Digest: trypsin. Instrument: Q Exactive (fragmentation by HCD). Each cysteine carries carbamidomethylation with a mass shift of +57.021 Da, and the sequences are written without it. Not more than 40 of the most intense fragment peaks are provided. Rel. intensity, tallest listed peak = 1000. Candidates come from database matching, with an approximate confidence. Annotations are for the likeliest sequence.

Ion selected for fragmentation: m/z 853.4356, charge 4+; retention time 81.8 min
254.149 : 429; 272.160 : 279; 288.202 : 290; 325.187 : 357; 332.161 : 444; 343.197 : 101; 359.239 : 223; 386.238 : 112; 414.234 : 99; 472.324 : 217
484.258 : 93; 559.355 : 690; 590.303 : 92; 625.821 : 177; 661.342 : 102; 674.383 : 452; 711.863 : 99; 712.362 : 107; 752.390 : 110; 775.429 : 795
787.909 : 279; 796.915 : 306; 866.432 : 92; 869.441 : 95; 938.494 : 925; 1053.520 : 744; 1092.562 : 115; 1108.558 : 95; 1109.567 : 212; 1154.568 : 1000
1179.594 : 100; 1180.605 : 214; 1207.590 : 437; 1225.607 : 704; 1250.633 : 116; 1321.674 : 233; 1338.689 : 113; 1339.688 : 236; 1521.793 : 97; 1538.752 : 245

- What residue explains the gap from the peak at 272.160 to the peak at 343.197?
  The two peaks differ by 71.037; this matches alanine (A), residue mass 71.037.

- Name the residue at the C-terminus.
  It is arginine (R).

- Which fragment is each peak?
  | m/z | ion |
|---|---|
| 288.202 | y2+ +LR |
| 359.239 | y3+ +A |
| 472.324 | y4+ +L |
| 559.355 | y5+ +S |
| 674.383 | y6+ +D |
| 775.429 | y7+ +T |
| 938.494 | y8+ +Y |
| 1053.520 | y9+ +D |
| 1154.568 | y10+ +T |
| 1225.607 | y11+ +A |
| 1338.689 | y12+ +L |
| 272.160 | b3+ +GLT |
| 343.197 | b4+ +A |
| 414.234 | b5+ +A |
| 1521.793 | b16+ |
| 796.915 | b17++ +A |
| 1179.594 | b24++ |
| 1207.590 | y11-H2O+ |
| 1538.752 | y14-H2O+ |
| 254.149 | b3-H2O+ |
| 325.187 | b4-H2O+ |
| 752.390 | b16-H2O++ |
| 787.909 | b17-H2O++ |
| 869.441 | b18-H2O++ |
| 386.238 | a5+ |
| 332.161 | int SML |

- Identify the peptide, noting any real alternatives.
  1) GLTAASGIDALTHALEAYVSMLATDYTDSLALR 0.99

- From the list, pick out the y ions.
  y2, y3, y4, y5, y6, y7, y8, y9, y10, y11 and y12.